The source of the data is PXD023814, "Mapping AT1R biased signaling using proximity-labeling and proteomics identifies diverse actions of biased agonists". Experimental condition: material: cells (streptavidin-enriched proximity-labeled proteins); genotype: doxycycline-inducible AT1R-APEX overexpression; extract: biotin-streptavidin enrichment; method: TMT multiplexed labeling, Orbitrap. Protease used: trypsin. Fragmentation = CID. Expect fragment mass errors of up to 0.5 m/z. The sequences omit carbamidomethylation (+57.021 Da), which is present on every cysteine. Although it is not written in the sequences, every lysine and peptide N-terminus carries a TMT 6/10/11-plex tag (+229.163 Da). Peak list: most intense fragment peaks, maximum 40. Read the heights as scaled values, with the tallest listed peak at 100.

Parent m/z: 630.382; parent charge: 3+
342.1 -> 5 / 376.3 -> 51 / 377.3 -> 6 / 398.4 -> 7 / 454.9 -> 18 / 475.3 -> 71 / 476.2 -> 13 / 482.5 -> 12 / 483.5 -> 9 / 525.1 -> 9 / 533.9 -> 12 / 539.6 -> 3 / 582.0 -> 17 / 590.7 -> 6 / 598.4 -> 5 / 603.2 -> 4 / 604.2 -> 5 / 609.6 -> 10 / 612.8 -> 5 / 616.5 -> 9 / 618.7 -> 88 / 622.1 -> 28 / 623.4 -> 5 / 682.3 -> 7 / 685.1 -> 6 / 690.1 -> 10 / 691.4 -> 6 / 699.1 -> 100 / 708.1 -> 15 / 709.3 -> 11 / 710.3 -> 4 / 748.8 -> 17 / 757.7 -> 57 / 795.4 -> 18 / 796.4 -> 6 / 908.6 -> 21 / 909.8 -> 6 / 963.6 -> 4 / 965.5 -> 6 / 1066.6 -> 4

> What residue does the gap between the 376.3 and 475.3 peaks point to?
With a residue mass of 99.1, valine (V) matches the gap of 99.0.

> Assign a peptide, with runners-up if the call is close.
PNLQILGTNSFVK
Probability: 99%

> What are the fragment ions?
- 376.3: y1
- 475.3: y2
- 709.3: y4
- 682.3: b4
- 795.4: b5
- 908.6: b6
- 454.9: b6 2+
- 965.5: b7
- 1066.6: b8
- 533.9: b8 2+
- 708.1: b11 2+
- 757.7: b12 2+
- 691.4: y4-H2O
- 582.0: b9-H2O 2+
- 699.1: b11-H2O 2+
- 377.3: y1 M+1
- 476.2: y2 M+1
- 710.3: y4 M+1
- 796.4: b5 M+1

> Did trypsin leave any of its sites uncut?
Missed sites: 0.

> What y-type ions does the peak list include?
y1, y2 and y4.